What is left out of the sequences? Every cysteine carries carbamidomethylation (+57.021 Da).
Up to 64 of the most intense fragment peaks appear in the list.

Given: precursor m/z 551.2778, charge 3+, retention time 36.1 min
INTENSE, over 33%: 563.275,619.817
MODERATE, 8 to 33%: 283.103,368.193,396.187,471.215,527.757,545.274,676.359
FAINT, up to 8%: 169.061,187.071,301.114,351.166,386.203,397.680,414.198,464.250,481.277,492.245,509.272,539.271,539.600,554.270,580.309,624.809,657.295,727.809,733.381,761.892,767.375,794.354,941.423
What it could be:
1. EGNLIAIFHEEHSR | 0.99
Molecular formula: C72H110N22O23 | Calculated mass: 1650.8114 Da | Precursor mass error: +0.1 ppm | Matched intensity: 86%
Ion assignments: y9++ = 563.275, y10++ = 619.817, b3-H2O = 283.103, b4-H2O = 396.187, y8++ = 527.757, y7++ = 471.215, parent-H2O+++ = 545.274, y11++ = 676.359, b5-H2O = 509.272, y12++ = 733.381, b3 = 301.114, y6++ = 397.680, y13++ = 761.892, y5 = 657.295, b6-H2O = 580.309, a4 = 386.203, b4 = 414.198, b2-H2O = 169.061, y6 = 794.354, y7 = 941.423, b2 = 187.071

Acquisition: Sample details: run type: standard. Dissociation method: HCD. The peptides are synthetic standards.